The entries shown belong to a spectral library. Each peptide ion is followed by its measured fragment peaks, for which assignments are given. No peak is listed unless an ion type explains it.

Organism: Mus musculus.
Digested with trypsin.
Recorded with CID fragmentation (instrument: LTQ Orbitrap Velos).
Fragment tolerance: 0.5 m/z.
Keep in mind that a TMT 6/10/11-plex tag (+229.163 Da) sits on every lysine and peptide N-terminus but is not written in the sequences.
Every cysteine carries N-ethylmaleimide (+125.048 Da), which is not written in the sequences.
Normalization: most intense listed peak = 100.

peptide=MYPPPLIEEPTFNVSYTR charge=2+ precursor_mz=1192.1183
361.16 <14> b1
496.40 <17> a2
524.39 <50> b2
525.28 <18> b2 13C
882.42 <54> y15 2+
900.41 <9> a6
930.88 <100> y16 2+
1011.81 <18> y17 2+
1041.53 <15> b7
1084.45 <47> y9
1085.54 <24> y9 13C
1213.52 <9> y10
1299.53 <15> b9
1342.44 <10> y11
1455.49 <7> y12
1665.63 <6> y14
1762.76 <15> y15
1842.85 <7> y16-NH3
1859.79 <49> y16
How sure: 0.99

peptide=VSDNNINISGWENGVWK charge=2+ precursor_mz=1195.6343
376.36 <12> y1
531.32 <56> b3
562.42 <34> y2
645.44 <7> b4
718.43 <26> y4
759.44 <34> b5
760.47 <12> b5 13C
832.48 <32> y5
833.61 <10> y5 13C
844.42 <14> a6
872.49 <44> b6
943.53 <10> y6-H2O
958.49 <28> a7
961.47 <38> y6
986.53 <62> b7
987.53 <13> b7 13C
1071.55 <14> a8
1082.59 <9> b8-NH3
1099.53 <80> b8
1100.60 <20> b8 13C
1147.64 <22> y7
1168.58 <23> b9-H2O
1186.78 <41> precursor-H2O 2+
1204.62 <28> y8
1205.46 <7> y8 13C
1243.66 <14> b10
1273.56 <7> y9-H2O
1274.59 <9> y9-NH3
1291.63 <100> y9
1292.62 <28> y9 13C
1404.66 <37> y10
1405.75 <7> y10 13C
1429.61 <13> b11
1518.65 <56> y11
1519.71 <16> y11 13C
1540.84 <10> b12-H2O
1558.87 <26> b12
1559.76 <10> b12 13C
1631.91 <16> y12
1672.79 <14> b13
1745.96 <16> y13
1811.81 <9> b15-NH3
1828.77 <28> b15
1829.84 <11> b15 13C
1859.93 <68> y14
1860.81 <7> y14 13C
1974.84 <9> y15
How sure: 0.99

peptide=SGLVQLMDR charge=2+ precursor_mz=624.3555
317.15 <6> b1
374.23 <5> b2
459.29 <9> a3
487.29 <26> b3
517.32 <7> y4-NH3
586.36 <29> b4
587.30 <9> b4 13C
615.50 <40> precursor-H2O 2+
662.28 <8> y5
714.36 <42> b5
715.32 <7> b5 13C
743.31 <4> y6-H2O
744.37 <5> y6-NH3
761.48 <15> y6
827.54 <26> b6
874.52 <6> y7
931.40 <19> y8
958.64 <14> b7
1073.51 <100> b8
1074.51 <11> b8 13C
How sure: 0.99

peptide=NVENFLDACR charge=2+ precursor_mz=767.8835
474.22 <63> y3
572.23 <15> b3
686.27 <19> b4
702.51 <43> y5
758.73 <15> precursor-H2O 2+
833.33 <22> b5
1061.43 <100> b7
1062.33 <15> b7 13C
1092.40 <19> y8
1132.48 <12> b8
How sure: 0.99